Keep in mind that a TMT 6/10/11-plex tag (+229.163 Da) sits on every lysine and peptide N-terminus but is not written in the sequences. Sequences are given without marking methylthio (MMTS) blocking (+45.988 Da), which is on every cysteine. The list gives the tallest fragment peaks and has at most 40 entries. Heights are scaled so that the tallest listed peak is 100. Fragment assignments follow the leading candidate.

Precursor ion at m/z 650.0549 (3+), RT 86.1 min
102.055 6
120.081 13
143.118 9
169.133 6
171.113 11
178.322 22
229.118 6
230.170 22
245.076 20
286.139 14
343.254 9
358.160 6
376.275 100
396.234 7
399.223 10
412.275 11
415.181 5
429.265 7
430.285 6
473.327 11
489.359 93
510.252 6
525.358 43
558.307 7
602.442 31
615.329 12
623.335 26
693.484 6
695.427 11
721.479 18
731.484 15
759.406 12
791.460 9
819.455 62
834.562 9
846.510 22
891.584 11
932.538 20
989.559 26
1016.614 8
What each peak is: y1 +K 376.275, y2 +L 489.359, y3 +L 602.442, y4 +E 731.484, y5 +D 846.510, y7 +GL 1016.614, b1 +I 343.254, b2 +S[Phospho] 510.252, b3 +L 623.335, b5 +PV 819.455, b6 +I 932.538, b7 +G 989.559, b2-H3PO4 412.275, b3-H3PO4 525.358, b5-H3PO4 721.479, b6-H3PO4 834.562, b7-H3PO4 891.584, a5 791.460, int. IG-CO 143.118, int. IG 171.113, int. LD 229.118, int. DE 245.076, int. GLD 286.139, int. LDE 358.160, int. IGLD 399.223, int. GLDE 415.181, immonium E 102.055, tag ion 230.170
Likeliest peptide: IS[Phospho]LPVIGLDELLK
Probability: 99%
Mods: phosphorylation on S2; Elemental formula: C82[13C]8H157N16[15N]2O26P; Intensity explained: 84%; Backbone bonds with an ion: 11 of 12; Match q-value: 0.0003; Protein: Sarcoplasmic/endoplasmic reticulum calcium ATPase 1 (Atp2a1, Q8R429); Position in protein: 973-985; Measured neutral mass: 1947.143 Da; Order not fixed by the main ion series: P4-V5

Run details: Sample origin: Mus musculus. The digestion used trypsin. Data acquired on Orbitrap Fusion Lumos.